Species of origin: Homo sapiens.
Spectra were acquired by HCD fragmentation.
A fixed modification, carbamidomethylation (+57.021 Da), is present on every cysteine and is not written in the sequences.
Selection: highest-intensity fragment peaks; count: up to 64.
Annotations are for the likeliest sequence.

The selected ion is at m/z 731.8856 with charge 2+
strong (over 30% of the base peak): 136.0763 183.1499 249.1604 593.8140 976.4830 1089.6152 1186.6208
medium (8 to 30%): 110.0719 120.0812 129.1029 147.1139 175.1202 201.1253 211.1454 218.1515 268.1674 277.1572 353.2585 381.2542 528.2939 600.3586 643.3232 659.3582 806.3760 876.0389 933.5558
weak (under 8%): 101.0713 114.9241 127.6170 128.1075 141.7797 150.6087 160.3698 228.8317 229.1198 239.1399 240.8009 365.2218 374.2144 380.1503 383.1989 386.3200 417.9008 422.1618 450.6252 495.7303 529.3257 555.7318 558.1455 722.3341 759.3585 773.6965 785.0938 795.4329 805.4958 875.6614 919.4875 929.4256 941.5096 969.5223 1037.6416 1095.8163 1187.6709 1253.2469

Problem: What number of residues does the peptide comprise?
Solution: 12 residues long.

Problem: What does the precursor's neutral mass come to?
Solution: The expression (m/z − 1.00728) × 2 evaluates to 1461.757 Da.

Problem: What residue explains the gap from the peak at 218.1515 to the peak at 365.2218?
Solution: Here the gap is 147.0703, a match for phenylalanine (F) with its residue mass of 147.0684.

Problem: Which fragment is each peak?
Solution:
147.1139,y1
218.1515,y2
365.2218,y3
806.3760,y6
976.4830,y8
1186.6208,y10
593.8140,y10^2
277.1572,b2
374.2144,b3
129.1029,y1-18
201.1253,y2-17
249.1604,a2
183.1499,int. LP-28
211.1454,int. LP
268.1674,int. PIG
381.2542,int. LPIG
120.0812,immonium F
136.0763,immonium Y

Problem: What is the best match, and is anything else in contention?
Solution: YLPIGIYDYFAK
Estimated confidence: 99%
Not ruled out: -

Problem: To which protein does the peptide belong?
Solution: 17-beta-hydroxysteroid dehydrogenase type 2 (HSD17B2, P37059), residues 353 to 364.